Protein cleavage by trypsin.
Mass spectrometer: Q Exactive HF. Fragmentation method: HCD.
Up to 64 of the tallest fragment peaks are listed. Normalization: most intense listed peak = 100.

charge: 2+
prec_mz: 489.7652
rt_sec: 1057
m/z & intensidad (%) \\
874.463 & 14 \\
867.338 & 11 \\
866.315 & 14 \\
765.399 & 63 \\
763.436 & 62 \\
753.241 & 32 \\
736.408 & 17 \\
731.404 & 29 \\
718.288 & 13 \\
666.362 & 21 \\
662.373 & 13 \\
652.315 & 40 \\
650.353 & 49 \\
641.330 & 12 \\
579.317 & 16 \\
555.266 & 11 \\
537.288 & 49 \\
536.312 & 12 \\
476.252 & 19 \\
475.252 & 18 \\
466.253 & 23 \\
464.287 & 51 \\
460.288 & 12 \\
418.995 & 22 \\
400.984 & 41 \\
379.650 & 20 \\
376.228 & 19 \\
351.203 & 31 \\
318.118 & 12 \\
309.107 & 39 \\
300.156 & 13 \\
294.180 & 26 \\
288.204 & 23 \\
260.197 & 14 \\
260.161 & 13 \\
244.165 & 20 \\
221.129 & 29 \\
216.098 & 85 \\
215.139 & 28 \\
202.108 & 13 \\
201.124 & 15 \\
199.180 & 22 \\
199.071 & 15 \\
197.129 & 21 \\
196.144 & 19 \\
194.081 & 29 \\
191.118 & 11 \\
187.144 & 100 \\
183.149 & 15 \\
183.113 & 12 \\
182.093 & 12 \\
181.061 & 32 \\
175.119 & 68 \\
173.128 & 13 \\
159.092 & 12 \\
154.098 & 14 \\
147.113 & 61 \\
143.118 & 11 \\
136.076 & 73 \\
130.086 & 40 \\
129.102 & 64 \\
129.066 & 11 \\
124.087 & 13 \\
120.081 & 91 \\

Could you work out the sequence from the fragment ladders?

The precursor, m/z 489.7652 with charge state 2+, has neutral mass 977.516 Da.

y series, read from the C-terminus, beginning at water plus a proton (19.018):
y1 147.113: +128.095 = K
y2 294.180: +147.067 = F
y3 351.203: +57.023 = G
y4 464.287: +113.084 = L/I
y5 579.317: +115.030 = D
y6 650.353: +71.036 = A
y7 763.436: +113.083 = L/I
The last y ion falls 215.09 short of MH+, which corresponds to a gap that could be N + T, or Q + S

That gives [gap 215.09]LADLGFK; these steps do not settle the rest. I and L are not distinguished.

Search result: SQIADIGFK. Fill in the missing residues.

SQ weighs 215.091, for the gap of 215.09.
Its calculated mass is 977.518 Da, and the precursor gives 977.516.

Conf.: almost certain
Labelled peaks: y1 147.113, y2 294.180, y3 351.203, y4 464.287, y5 579.317, y6 650.353, y7 763.436, b2 216.098, y1-H2O 129.102, y1-NH3 130.086, y8-NH3 874.463, b2-NH3 199.071, internal IAD 300.156, Imm-F 120.081